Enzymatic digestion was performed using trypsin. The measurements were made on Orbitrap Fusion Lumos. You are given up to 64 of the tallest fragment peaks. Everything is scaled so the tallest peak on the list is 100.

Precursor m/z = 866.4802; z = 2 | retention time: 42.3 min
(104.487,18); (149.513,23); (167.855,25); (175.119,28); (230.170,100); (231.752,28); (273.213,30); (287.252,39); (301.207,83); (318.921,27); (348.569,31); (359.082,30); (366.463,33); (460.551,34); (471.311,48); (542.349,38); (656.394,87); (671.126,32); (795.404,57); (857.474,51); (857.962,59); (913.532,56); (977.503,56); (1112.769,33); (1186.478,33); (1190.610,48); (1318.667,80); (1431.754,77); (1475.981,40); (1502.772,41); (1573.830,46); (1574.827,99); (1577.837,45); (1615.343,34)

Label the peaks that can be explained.
y1: 175.119
y9: 977.503
y11: 1190.610
y13: 1318.667
y14: 1431.754
b1: 301.207
b3: 471.311
b4: 542.349
b5: 656.394
b8: 913.532
a1: 273.213
precursor-H2O++: 857.474
precursor-NH3++: 857.962
whole tag: 230.170

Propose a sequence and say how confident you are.
[TMT6plex]-ALGANVASTTNQSLR, 99%

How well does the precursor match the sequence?
Using the theoretical m/z of 866.4812, one obtains an error of -1.1 ppm.

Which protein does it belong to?
RAN binding protein 2 (RANBP2, A0ABI7W1R7), residues 1303 to 1317.

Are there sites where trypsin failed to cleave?
Count: 0.